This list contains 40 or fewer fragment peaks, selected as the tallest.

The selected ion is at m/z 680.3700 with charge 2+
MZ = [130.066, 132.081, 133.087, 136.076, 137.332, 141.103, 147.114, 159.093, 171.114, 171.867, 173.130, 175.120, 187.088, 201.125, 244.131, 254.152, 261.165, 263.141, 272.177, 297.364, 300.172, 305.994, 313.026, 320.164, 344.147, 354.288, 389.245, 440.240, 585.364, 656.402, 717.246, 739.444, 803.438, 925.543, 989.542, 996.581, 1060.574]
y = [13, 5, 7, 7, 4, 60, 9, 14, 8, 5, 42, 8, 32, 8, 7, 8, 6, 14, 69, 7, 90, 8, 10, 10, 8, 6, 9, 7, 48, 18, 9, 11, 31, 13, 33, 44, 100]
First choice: LWASVM[Oxidation]APVLEK - 90%
Mods: oxidation on M6
Molecular formula: C63H102N14O17S
Monoisotopic mass: 1358.7268 Da
Cleavages seen: 7 of 11
Observed mass: 1358.725 Da
Residues whose order the peaks leave open: L1-W2, S4-V5, P8-V9, L10-E11
Annotated peaks: y1 = 147.114 | imm(W) = 159.093 | a2 = 272.177 | b2 = 300.172 | y3 = 389.245 | y5 = 585.364 | y6 = 656.402 | y7-CH4SO = 739.444 | y7 = 803.438 | y9-CH4SO = 925.543 | y9 = 989.542 | y10-CH4SO = 996.581 | y10 = 1060.574

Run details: Organism: Homo sapiens. Proteolytic enzyme: trypsin. Fragmented by HCD.